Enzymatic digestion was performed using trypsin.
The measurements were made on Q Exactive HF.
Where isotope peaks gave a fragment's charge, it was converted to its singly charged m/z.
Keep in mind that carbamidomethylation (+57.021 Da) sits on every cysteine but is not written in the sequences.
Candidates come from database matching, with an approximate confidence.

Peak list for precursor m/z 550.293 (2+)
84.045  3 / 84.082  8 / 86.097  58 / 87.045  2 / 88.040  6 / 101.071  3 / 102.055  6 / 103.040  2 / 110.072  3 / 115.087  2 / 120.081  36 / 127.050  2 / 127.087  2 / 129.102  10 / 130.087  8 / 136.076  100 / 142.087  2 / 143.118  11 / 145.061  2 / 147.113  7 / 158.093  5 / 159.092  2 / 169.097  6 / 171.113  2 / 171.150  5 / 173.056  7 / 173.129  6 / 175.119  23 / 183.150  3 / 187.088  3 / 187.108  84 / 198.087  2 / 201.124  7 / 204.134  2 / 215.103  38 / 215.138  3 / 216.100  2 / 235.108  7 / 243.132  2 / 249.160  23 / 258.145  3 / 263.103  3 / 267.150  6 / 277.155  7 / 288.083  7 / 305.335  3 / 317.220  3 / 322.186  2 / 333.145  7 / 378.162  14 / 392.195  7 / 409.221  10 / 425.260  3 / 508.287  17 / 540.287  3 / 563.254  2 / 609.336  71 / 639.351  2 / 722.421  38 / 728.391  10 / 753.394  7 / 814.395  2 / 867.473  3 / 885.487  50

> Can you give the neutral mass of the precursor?
It is 1098.571 Da, since (m/z − 1.00728) × 2 gives that value.

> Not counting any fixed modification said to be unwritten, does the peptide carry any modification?
Nope.

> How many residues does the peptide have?
9 residues long.

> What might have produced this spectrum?
DVYLTVSFR
Chance of being right: 99%

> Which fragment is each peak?
136.076: imm(Y)
187.108: a(2)
609.336: y(5)
86.097: imm(L/I)
885.487: y(7)
722.421: y(6)
215.103: b(2)
120.081: imm(F)
249.160: int(YL-CO)
175.119: y(1)
508.287: y(4)
378.162: b(3)
409.221: y(3)
235.108: int(SF)
201.124: int(TV)
277.155: int(YL)
392.195: y(3)-NH3
173.129: int(TV-CO)
88.040: a(1)
158.093: y(1)-NH3
215.138: int(LT)
867.473: y(7)-H2O
322.186: y(2)

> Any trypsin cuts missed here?
Missed sites: 0.

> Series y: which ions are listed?
y1, y2, y3, y4, y5, y6 and y7.

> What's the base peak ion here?
m/z 136.076 corresponds to imm(Y), i.e. the immonium ion of tyrosine.